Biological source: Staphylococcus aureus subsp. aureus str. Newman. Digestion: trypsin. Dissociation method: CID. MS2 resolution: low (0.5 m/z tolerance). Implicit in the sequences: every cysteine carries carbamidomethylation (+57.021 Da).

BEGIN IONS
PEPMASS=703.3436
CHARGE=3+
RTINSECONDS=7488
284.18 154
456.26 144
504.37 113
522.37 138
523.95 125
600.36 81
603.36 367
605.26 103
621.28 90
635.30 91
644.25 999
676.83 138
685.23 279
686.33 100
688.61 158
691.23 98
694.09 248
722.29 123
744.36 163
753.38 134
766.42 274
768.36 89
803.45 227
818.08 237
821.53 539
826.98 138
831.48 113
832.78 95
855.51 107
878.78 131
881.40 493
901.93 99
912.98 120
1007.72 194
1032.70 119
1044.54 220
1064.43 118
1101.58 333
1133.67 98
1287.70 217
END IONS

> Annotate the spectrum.
y2 284.18 | y4 456.26 | b8++ 504.37 | b9-H2O++ 523.95 | y5 603.36 | b5 621.28 | y10-H2O++ 635.30 | y10++ 644.25 | y11++ 694.09 | b6 722.29 | y12++ or b12-H2O++ 744.36 | b12++ 753.38 | y6 766.42 | b7-H2O 803.45 | b13-H2O++ 818.08 | b7 821.53 | b13++ 826.98 | b14++ 855.51 | y7 881.40 | b8 1007.72 | y8 1044.54 | y9 1101.58 | y10 1287.70

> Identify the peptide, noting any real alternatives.
EHLLQTVWGYDYFGDVR(+10.01), almost certain

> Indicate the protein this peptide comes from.
Transcriptional regulatory protein WalR (walR, A6QD57), residues 180 to 196.

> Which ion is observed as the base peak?
m/z 644.25 is due to y10++, that is, the last 10 residues (WGYDYFGDVR), charge 2+.

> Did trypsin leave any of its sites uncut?
It has none.

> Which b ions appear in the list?
b5, b6, b7, b8, b12, b13 and b14.